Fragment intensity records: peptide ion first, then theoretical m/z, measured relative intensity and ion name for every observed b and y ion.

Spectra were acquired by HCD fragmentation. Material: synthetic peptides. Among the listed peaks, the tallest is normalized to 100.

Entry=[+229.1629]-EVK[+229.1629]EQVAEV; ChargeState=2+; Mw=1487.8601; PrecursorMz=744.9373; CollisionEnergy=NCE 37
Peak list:
[536.824, 100] = b5++
[586.358, 65] = b6++
[621.877, 54] = b7++
[686.398, 49] = b8++
[472.794, 29] = b4++
[359.213, 18] = b1
[458.281, 9] = b2
[944.582, 4] = b4
[1072.640, 4] = b5
[1130.662, 4] = y8
[1031.593, 3] = y7
[815.539, 2] = b3
[1171.709, 2] = b6
[247.129, 1] = y2
[1242.746, 1] = b7

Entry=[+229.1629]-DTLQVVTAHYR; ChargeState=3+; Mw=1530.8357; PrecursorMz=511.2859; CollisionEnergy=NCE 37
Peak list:
[687.387, 100] = b4
[647.326, 65] = y5
[559.329, 63] = b3
[175.119, 55] = y1
[446.245, 49] = b2
[746.394, 44] = y6
[786.456, 27] = b5
[845.463, 21] = y7
[546.278, 20] = y4
[475.241, 16] = y3
[338.182, 8] = y2
[345.197, 7] = b1
[238.124, 5] = y3++
[324.167, 5] = y5++
[273.643, 4] = y4++
[973.521, 3] = y8

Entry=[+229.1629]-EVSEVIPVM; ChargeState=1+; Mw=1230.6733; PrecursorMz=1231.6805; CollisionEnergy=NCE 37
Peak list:
[674.356, 100] = b4
[773.424, 48] = b5
[359.213, 16] = b1
[545.313, 14] = b3
[458.281, 12] = b2
[886.508, 9] = b6
[346.180, 2] = y3

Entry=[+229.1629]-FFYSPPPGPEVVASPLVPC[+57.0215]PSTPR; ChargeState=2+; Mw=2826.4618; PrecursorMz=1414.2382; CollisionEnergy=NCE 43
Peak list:
[377.239, 100] = b1
[524.307, 88] = b2
[687.370, 49] = b3
[774.402, 34] = b4
[814.388, 30] = y7
[1123.593, 23] = y10
[1281.662, 13] = y12
[272.172, 12] = y2
[557.304, 12] = y5
[1210.625, 11] = y11
[1380.730, 11] = y13
[979.014, 7] = y19++
[175.119, 5] = y1
[1479.799, 5] = y14
[871.455, 4] = b5
[853.451, 3] = y16++
[1026.540, 3] = y9
[1762.916, 3] = y17
[1859.968, 3] = y18
[373.219, 2] = y3
[1705.894, 2] = y16

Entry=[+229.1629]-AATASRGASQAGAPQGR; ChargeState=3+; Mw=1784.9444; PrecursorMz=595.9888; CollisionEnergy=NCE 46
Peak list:
[175.119, 100] = y1
[457.252, 27] = y4
[372.244, 26] = b2
[473.292, 25] = b3
[301.207, 23] = b1
[544.329, 23] = b4
[232.140, 16] = y2
[656.347, 14] = y7
[565.809, 13] = b10++
[585.310, 11] = y6
[629.839, 11] = b12++
[631.361, 11] = b5
[601.328, 7] = b11++
[657.337, 7] = y14++
[999.497, 7] = y11
[229.130, 6] = y4++
[501.780, 5] = b9++
[528.289, 5] = y5
[784.406, 5] = y8
[871.438, 5] = y9
[360.199, 4] = y3
[394.235, 4] = b6++
[942.475, 4] = y10
[1002.553, 4] = b9